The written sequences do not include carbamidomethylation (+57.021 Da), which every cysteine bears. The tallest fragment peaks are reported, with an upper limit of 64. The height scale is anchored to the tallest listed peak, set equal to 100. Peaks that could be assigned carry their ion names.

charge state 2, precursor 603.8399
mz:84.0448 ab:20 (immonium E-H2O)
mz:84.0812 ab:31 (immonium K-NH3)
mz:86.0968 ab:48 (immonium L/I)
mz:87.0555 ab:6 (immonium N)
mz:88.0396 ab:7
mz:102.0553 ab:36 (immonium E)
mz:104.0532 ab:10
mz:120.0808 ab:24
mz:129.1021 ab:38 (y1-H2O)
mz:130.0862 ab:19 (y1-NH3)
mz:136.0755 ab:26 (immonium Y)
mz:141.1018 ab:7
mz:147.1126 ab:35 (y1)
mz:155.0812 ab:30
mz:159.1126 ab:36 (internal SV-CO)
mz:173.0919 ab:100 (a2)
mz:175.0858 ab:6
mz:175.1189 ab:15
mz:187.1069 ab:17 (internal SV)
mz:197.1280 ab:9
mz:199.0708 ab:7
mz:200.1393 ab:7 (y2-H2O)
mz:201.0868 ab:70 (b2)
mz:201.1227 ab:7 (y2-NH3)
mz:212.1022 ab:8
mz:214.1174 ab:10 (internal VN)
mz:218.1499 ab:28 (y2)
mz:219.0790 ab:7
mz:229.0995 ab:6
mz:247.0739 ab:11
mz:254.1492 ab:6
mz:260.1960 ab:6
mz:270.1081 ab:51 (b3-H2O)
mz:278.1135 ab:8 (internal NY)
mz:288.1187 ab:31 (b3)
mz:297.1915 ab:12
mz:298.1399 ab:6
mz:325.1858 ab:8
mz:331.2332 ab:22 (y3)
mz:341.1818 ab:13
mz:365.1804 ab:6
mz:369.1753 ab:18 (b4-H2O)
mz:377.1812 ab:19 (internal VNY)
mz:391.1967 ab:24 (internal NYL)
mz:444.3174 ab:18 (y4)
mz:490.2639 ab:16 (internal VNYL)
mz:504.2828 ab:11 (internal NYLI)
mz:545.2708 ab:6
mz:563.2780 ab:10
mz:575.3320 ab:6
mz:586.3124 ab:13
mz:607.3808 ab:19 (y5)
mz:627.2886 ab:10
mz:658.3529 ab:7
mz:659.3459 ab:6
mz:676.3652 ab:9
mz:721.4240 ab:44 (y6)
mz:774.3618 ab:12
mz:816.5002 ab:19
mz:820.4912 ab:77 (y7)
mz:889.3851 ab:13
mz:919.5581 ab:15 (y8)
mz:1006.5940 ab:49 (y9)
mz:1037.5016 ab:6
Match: AESVVNYLIAK
Probability correct: 99%
Alternative assignments: none
Mods: none
Precursor error: -0.3 ppm
Matched intensity: 75%
Cleavages seen: 9 of 10
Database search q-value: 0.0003
Source protein: Immunogenic 75 kDa protein PG4 (PBR_1619, D8DVL3)
Position in protein: 576-586
Taxon: Segatella baroniae
Neutral mass: 1205.665 Da
Order not fixed by the main ion series: A1-E2

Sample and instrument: Derived from Segatella baroniae B14. The sample: strain: B14; material: cells; medium: M2-B. The sample was digested using trypsin. The spectra come from Q Exactive HF, and fragmentation was by HCD.